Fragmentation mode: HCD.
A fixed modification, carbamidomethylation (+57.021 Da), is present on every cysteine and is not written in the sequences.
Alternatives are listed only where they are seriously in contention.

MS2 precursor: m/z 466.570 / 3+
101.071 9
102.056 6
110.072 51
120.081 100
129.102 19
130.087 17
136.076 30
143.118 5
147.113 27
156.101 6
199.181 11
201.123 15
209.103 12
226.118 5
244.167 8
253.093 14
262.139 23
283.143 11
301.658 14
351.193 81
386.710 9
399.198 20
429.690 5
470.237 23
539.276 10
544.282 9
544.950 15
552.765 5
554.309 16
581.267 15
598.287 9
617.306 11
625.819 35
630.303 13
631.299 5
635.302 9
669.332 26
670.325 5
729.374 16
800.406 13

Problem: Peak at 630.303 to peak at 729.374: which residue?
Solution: Measured gap 99.071 versus residue mass 99.068: a match to valine (V).

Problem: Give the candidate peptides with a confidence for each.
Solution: FYRYVAQAHDK (prob. 99%)

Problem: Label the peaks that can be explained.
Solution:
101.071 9 Q immonium
102.056 6 ?
110.072 51 H immonium
120.081 100 F immonium
129.102 19 y(1)-H2O
130.087 17 y(1)-NH3
136.076 30 Y immonium
143.118 5 ?
147.113 27 y(1)
156.101 6 ?
199.181 11 ?
201.123 15 ?
209.103 12 internal AH
226.118 5 ?
244.167 8 ?
253.093 14 internal HD
262.139 23 y(2)
283.143 11 a(2)
301.658 14 ?
351.193 81 ?
386.710 9 ?
399.198 20 y(3)
429.690 5 ?
470.237 23 y(4)
539.276 10 ?
544.282 9 y(9)²⁺
544.950 15 ?
552.765 5 ?
554.309 16 ?
581.267 15 y(5)-NH3
598.287 9 y(5)
617.306 11 y(10)-NH3²⁺
625.819 35 y(10)²⁺
630.303 13 b(4)
631.299 5 ?
635.302 9 ?
669.332 26 y(6)
670.325 5 ?
729.374 16 b(5)
800.406 13 b(6)

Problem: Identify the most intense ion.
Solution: Peak m/z 120.081 -> F immonium: the immonium ion of phenylalanine.